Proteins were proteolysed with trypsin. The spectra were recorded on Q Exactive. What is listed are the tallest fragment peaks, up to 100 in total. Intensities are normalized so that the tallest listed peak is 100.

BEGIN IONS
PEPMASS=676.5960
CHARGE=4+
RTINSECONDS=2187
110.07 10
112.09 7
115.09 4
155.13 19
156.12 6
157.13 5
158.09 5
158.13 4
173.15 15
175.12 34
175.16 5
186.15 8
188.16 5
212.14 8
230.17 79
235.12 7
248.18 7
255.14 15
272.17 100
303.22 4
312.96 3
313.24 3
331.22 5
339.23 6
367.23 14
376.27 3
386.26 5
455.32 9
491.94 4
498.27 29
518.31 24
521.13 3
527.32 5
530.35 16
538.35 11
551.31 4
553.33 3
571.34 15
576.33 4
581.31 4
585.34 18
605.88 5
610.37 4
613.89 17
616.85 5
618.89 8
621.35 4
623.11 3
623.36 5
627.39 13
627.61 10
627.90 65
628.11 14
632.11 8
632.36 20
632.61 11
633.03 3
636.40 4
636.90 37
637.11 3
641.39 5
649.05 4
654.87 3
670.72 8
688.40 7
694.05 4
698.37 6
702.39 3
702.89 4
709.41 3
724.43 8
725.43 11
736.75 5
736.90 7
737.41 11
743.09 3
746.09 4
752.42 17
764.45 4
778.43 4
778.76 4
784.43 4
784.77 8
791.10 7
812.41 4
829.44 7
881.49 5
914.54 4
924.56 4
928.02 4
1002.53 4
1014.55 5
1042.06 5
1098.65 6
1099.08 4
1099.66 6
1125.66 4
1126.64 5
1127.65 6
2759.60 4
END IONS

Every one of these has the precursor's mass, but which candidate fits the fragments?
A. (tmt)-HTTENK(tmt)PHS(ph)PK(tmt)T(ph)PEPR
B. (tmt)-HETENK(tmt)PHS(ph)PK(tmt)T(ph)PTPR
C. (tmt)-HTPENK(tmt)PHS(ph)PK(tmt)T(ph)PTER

Answer: A ((tmt)-HTTENK(tmt)PHS(ph)PK(tmt)T(ph)PEPR).

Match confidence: very high, 99%
Peaks accounted for: 272.17 is y2 | 230.17 is cleaved tag | 175.12 is y1 | 498.27 is y4 | 518.31 is y7-H3PO4++ | 585.34 is b6++ | 255.14 is y2-NH3 | 367.23 is b1 | 737.41 is b9-H3PO4++ M+1 | 110.07 is Imm-H | 112.09 is Imm-R-NH3 | 736.90 is b9-H3PO4++ | 698.37 is b4 | 339.23 is a1 | 158.09 is y1-NH3 | 812.41 is b5 | 551.31 is b3-H2O | 581.31 is y5-H3PO4 | 702.89 is b8++ M+1 | 576.33 is b6-H2O++ | 702.39 is b8++